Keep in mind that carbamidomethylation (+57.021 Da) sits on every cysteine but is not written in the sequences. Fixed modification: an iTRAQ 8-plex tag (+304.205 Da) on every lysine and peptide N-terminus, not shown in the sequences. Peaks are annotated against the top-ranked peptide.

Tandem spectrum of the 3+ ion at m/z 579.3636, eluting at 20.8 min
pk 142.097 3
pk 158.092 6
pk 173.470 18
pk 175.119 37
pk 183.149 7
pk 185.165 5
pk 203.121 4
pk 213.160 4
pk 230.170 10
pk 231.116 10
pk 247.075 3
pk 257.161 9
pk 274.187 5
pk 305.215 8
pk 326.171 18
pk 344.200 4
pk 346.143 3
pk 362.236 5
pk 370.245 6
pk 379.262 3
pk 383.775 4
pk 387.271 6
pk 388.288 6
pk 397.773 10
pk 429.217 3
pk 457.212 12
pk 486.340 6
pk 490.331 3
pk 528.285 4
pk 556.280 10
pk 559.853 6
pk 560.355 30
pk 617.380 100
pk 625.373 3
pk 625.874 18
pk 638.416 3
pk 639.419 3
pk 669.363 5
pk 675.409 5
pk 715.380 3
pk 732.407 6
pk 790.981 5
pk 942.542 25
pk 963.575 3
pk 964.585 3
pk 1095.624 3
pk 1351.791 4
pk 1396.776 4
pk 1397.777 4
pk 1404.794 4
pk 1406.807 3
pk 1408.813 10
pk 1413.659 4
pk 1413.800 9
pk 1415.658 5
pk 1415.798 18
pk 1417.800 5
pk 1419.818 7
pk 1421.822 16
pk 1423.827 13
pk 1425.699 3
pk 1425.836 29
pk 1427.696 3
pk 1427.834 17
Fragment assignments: 175.119: y1, 274.187: y2, 387.271: y3, 486.340: y4, 617.380: y5, 732.407: y6, 942.542: y8, 362.236: b1, 397.773: b2 2+, 560.355: b5 2+, 625.874: b6 2+, 675.409: b7 2+, 158.092: y1-NH3, 257.161: y2-NH3, 370.245: y3-NH3, 715.380: y6-NH3, 185.165: internal VI-CO, 203.121: internal MV-CO, 213.160: internal VI, 231.116: internal MV, 247.075: internal DM, 326.171: internal PID, 344.200: internal MVI, 346.143: internal DMV, 457.212: internal PIDM, 556.280: internal PIDMV, 669.363: internal PIDMVI, 305.215: whole tag
Putative IDs:
  GKPIDMVIVR	0.99
PTMs: only the fixed ones
Molecular formula: C64[13C]14H138N20[15N]2O19S
Calculated mass: 1735.0640 Da
Error: +2.9 ppm
Matched intensity: 59%
Bond coverage: 8 of 9
Source protein: Homoisocitrate dehydrogenase, mitochondrial (LYS12, P40495)
Protein's organism: Saccharomyces cerevisiae

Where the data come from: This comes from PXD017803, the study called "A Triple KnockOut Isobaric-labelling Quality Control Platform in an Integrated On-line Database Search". The sample under study is from Saccharomyces cerevisiae. Proteolysis: trypsin. Fragmentation used: HCD.